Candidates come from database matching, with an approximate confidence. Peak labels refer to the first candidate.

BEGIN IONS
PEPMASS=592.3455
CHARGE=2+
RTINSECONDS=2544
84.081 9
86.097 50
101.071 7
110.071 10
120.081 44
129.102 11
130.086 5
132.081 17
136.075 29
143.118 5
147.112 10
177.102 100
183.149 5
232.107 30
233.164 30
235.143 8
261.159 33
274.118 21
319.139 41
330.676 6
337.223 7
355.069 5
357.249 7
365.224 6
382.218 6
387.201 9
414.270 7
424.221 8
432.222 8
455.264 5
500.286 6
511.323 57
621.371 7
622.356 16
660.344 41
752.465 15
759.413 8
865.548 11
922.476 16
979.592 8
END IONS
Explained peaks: 147.11 y1 +K; 357.25 y3 +PI; 414.27 y4 +G; 511.32 y5 +P; 752.47 y7 +IQ; 865.55 y8 +I; 979.59 y9 +N; 319.14 b2 +[Carbamidomethyl]-FN; 432.22 b3 +I; 129.10 y1-H2O; 130.09 y1-NH3; 622.36 y6-NH3; 177.10 a1; 84.08 imm(K-NH3); 86.10 imm(L/I); 101.07 imm(Q); 120.08 imm(F)
Candidates, best first:
1) [Carbamidomethyl]-FNIIQPGPIK | strong
PTMs: carbamidomethylation on the N-terminus; Molecular formula: C56H90N14O14; Intensity explained: 56%; Backbone bonds with an ion: 7 of 9; Neutral mass: 1182.676 Da; Residues whose order the peaks leave open: I4-Q5, P8-I9

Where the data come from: Conditions of this sample: material: liver. Enzymatic digestion was performed using trypsin. Fragmentation was done with HCD.